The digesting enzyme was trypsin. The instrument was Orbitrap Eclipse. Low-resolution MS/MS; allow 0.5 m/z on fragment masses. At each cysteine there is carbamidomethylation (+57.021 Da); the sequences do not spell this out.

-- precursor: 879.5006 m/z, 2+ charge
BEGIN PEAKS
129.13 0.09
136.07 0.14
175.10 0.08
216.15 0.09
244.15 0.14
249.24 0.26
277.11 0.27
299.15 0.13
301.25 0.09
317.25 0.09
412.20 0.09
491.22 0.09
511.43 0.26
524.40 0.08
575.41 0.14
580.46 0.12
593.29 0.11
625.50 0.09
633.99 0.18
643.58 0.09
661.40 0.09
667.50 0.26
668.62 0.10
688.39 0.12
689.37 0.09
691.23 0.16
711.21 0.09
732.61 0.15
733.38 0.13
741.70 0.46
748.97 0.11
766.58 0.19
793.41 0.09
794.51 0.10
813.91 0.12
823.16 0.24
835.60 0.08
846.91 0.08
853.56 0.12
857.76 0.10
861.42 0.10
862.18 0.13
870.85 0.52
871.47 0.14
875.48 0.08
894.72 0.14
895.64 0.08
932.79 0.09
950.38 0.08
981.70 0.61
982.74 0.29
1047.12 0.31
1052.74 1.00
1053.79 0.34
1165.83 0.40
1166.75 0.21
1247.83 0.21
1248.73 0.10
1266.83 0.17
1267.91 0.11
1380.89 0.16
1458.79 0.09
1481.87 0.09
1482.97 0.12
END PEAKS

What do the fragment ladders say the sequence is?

Precursor neutral mass is 1756.987 Da (m/z 879.5006, charge state 2+).

y series, read from the C-terminus, starting from water plus a proton (19.018):
y2 244.15: +225.13 = a mass that would fit K/Q + P
y3 301.25: +57.10 = G
y5 511.43: +210.18 = a mass that would fit L/I + P
y6 667.50: +156.07 = R
y7 766.58: +99.08 = V
y8 894.72: +128.14 = K/Q
y9 981.70: +86.98 = S
y10 1052.74: +71.04 = A
y11 1165.83: +113.09 = L/I
y12 1266.83: +101.00 = T
y13 1380.89: +114.06 = N
y14 1481.87: +100.98 = T
Taking the last y ion from MH+ leaves 276.12 = a mass that would fit E + F, or E + M(+15.99), or L/I + Y

b series, N-terminal residue first, counted from a proton (1.007):
b2 277.11: +276.10 = a mass that would fit E + F, or E + M(+15.99), or L/I + Y
b? 593.29: +316.18 = a mass that would fit C(+57.02) + R
b? 1247.83: +654.54 = a gap of unknown composition

Together the steps give <276.10>TNTLAS(K/Q)VR<210.18>G<225.13>, with each open stretch written as its mass. L stands for leucine or isoleucine, which have the same mass.

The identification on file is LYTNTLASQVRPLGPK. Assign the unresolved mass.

276.10: LY, 276.147 by calculation
210.18: PL, 210.137 by calculation
225.13: PK, 225.148 by calculation
The whole peptide comes to 1756.984 Da, against 1756.987 measured.

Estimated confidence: 99%
Annotation: 244.15 -> y2 +PK, 301.25 -> y3 +G, 511.43 -> y5 +PL, 667.50 -> y6 +R, 766.58 -> y7 +V, 894.72 -> y8 +Q, 981.70 -> y9 +S, 1052.74 -> y10 +A, 1165.83 -> y11 +L, 1266.83 -> y12 +T, 633.99 -> y12(2+), 1380.89 -> y13 +N, 691.23 -> y13(2+), 1481.87 -> y14 +T, 741.70 -> y14(2+), 823.16 -> y15(2+) +Y, 277.11 -> b2 +LY, 593.29 -> b5 +TNT, 1247.83 -> b11, 129.13 -> y1-H2O, 575.41 -> b5-H2O, 688.39 -> b6-H2O, 249.24 -> a2, 870.85 -> parent-H2O(2+), 136.07 -> imm(Y), 668.62 -> y6 iso1, 895.64 -> y8 iso1, 982.74 -> y9 iso1, 1053.79 -> y10 iso1, 1166.75 -> y11 iso1, 1248.73 -> b11 iso1, 1267.91 -> y12 iso1